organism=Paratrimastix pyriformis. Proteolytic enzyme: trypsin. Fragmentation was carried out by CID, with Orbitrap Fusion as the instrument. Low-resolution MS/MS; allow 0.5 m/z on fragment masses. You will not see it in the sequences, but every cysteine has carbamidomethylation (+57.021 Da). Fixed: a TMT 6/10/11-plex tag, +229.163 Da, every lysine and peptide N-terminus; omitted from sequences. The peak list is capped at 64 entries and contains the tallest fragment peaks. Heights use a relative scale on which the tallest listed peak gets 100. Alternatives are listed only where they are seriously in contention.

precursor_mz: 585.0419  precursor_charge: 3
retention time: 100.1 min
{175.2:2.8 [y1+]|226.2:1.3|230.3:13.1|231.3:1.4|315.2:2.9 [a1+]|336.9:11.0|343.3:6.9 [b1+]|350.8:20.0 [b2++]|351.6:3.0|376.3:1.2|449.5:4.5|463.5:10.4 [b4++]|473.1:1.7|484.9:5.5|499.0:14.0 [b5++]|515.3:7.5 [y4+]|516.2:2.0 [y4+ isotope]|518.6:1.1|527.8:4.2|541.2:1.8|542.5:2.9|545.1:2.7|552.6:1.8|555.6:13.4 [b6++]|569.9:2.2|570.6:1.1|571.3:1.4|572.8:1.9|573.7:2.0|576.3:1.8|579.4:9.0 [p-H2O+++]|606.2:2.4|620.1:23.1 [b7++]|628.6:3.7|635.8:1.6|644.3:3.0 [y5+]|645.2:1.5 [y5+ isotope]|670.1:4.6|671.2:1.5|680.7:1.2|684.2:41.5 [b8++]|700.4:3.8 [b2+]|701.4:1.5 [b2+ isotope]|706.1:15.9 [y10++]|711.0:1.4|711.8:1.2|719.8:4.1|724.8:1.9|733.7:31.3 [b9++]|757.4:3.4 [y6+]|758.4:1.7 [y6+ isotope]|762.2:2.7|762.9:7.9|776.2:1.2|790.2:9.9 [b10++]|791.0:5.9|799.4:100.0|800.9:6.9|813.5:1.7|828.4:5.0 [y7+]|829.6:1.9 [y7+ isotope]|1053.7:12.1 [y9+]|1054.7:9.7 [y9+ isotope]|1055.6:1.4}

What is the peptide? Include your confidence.
1) LKPQALEQVLR - confident

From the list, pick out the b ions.
b1, b2, b4, b5, b6, b7, b8, b9 and b10.

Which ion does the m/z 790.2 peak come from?
It is b10++ at m/z 790.2: the first 10 residues (LKPQALEQVL), charge 2+.